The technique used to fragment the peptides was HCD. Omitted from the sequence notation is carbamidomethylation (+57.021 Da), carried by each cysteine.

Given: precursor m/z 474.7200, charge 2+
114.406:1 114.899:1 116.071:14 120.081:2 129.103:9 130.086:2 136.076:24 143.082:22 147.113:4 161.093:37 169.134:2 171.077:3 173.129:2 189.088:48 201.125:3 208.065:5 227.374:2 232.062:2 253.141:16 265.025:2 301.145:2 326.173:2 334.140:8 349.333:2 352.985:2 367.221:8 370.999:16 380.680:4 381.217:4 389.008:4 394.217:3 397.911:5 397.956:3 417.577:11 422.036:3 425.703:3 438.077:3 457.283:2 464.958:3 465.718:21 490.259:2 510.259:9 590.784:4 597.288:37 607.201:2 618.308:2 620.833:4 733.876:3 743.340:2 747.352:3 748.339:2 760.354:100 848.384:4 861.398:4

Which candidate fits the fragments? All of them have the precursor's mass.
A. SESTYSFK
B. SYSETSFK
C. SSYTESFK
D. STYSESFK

Final answer: D, STYSESFK.

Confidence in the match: very strong
Peak labels: 120.081 is imm F | 129.103 is y1-H2O | 130.086 is y1-NH3 | 136.076 is imm Y | 147.113 is y1 | 161.093 is a2 | 171.077 is b2-H2O | 189.088 is b2 | 334.140 is b3-H2O | 380.680 is y6++ | 381.217 is y3 | 465.718 is precursor-H2O++ | 510.259 is y4 | 597.288 is y5 | 760.354 is y6 | 861.398 is y7